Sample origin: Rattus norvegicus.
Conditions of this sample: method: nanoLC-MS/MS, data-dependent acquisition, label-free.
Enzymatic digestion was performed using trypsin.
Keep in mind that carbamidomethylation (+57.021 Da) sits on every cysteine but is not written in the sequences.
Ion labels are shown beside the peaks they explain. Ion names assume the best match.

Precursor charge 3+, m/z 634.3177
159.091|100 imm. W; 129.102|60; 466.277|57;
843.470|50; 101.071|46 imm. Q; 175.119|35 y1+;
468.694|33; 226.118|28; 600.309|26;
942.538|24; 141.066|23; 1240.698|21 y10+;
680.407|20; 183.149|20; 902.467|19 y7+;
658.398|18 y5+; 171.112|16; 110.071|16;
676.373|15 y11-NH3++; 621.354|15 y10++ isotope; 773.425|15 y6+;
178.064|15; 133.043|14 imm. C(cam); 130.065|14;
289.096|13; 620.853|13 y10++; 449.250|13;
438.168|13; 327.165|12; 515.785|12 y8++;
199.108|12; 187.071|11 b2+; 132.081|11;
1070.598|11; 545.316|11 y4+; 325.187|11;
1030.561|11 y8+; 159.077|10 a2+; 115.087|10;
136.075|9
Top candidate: ADWCQPLKEDLQNKR, probability 0.99
Elemental formula: C81H129N25O26S | Monoisotopic mass: 1899.9261 Da | Mass error: +2.7 ppm | Share of listed intensity explained: 42% | Backbone bonds with an ion: 8 of 14 | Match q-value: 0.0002 | Protein: Afamin (Afm, P36953) | Protein positions: 533-547